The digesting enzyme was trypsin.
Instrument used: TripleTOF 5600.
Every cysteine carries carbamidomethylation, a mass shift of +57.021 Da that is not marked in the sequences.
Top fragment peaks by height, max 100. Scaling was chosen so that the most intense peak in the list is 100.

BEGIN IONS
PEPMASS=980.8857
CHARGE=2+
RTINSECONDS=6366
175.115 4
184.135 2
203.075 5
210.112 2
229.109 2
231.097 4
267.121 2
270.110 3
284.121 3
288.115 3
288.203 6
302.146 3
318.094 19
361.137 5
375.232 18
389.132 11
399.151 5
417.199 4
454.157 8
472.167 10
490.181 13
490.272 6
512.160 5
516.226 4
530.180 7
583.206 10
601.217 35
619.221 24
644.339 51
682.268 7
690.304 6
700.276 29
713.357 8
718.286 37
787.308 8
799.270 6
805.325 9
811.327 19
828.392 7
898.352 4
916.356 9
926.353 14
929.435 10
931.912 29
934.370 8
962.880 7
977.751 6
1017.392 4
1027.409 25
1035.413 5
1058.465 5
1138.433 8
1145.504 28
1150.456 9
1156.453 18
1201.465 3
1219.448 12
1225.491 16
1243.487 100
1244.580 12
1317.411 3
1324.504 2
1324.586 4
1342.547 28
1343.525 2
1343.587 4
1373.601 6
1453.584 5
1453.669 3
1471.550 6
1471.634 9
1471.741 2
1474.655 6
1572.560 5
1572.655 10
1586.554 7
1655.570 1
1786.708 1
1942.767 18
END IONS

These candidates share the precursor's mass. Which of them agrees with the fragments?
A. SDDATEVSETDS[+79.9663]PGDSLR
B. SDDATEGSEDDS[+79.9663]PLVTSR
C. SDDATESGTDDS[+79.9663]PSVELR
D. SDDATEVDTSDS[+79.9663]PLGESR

Best fit: A
Matched b and y ions per candidate: 21 for A, 6 for B, 7 for C and 10 for D.

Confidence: 0.99
Interpreted peaks: int. TE (231.097) | int. PGD (270.110) | y2 (288.203) | b3 (318.094) | a4 (361.137) | y3 (375.232) | b4 (389.132) | int. TEVS (417.199) | b5-18 (472.167) | b5 (490.181) | b6-18 (601.217) | b6 (619.221) | y6 (644.339) | b7-18 (700.276) | y7-98 (713.357) | b7 (718.286) | b8-18 (787.308) | b8 (805.325) | y7 (811.327) | y8-98 (828.392) | b9-18 (916.356) | y8 (926.353) | y9-98 (929.435) | prec-98(2+) (931.912) | b9 (934.370) | b10-18 (1017.392) | y9 (1027.409) | b10 (1035.413) | y10-98 (1058.465) | y10-18 (1138.433) | y11-98 (1145.504) | b11 (1150.456) | y10 (1156.453) | b12-98 (1219.448) | y11-18 (1225.491) | y11 (1243.487) | y12-98 (1244.580) | b12 (1317.411) | y12 (1342.547) | y13-98 (1373.601) | y13-18 (1453.584) | y14-98 (1474.655) | y14 (1572.655) | b15 (1586.554) | b16-18 (1655.570)